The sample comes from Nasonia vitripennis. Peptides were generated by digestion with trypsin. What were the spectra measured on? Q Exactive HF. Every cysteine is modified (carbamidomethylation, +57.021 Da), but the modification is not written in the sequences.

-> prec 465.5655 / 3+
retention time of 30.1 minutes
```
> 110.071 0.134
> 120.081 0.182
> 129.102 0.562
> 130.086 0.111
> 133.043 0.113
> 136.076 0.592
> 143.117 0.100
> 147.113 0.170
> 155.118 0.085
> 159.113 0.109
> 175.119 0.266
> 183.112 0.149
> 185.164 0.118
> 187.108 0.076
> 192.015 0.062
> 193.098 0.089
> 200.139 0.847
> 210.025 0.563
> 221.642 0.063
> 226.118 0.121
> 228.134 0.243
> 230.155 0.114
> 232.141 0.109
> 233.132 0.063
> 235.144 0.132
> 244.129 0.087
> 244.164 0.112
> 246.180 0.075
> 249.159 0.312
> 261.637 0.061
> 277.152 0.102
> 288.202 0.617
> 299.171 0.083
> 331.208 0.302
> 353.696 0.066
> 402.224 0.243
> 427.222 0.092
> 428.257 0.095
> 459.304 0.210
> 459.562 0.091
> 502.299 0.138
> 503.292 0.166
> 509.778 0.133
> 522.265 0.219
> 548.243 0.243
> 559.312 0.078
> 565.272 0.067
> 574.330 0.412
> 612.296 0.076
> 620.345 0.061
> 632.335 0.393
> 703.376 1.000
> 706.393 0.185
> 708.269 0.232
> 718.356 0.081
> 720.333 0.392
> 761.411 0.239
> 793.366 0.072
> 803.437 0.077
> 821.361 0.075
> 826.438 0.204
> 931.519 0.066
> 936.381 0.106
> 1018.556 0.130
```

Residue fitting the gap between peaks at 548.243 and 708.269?
The separation is 160.026, consistent with cysteine (C) with carbamidomethylation at residue mass 160.031.

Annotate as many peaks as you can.
175.119 = y1+, 232.141 = y2+, 331.208 = y3+, 459.304 = y4+, 230.155 = y4++, 574.330 = y5+, 427.222 = y10+++, 548.243 = b4+, 708.269 = b5+, 821.361 = b6+, 936.381 = b7+, 221.642 = y4-NH3++, 793.366 = a6+, 459.562 = precursor-H2O+++, 120.081 = immonium F, 133.043 = immonium C(cam)

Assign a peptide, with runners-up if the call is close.
DRFECIDKVGR
How sure: 99%
Looks chimeric with: NLAENITR (2+, m/z 465.75): 228.134 = b2+, 299.171 = b3+, 503.292 = y4+, 632.335 = y5+, 703.376 = y6+